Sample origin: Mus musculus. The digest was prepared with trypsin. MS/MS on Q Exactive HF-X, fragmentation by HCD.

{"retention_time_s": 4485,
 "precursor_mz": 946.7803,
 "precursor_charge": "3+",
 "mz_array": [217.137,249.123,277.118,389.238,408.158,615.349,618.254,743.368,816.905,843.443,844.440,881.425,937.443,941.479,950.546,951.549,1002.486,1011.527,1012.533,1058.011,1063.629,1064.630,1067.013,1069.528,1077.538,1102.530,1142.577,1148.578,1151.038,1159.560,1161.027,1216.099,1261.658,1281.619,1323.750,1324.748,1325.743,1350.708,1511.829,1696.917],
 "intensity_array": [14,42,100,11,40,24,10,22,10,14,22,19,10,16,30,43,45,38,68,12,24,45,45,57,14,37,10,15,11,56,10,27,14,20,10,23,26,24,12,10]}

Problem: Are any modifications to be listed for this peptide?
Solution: Modifications to report: none.

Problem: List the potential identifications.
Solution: FEMLNAELEENQELANSRMAELEK - 0.99

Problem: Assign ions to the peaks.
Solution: 249.123 (a2), 277.118 (b2), 389.238 (y3), 408.158 (b3), 618.254 (b5-NH3), 816.905 (y14^2+), 881.425 (y15^2+), 937.443 (y16-NH3^2+), 1002.486 (y17^2+), 1058.011 (y18-H2O^2+), 1067.013 (y18^2+), 1077.538 (y9), 1102.530 (y19^2+), 1148.578 (y10), 1151.038 (y20-NH3^2+), 1159.560 (y20^2+), 1161.027 (b20^2+), 1216.099 (y21^2+), 1261.658 (y11), 1281.619 (y22^2+)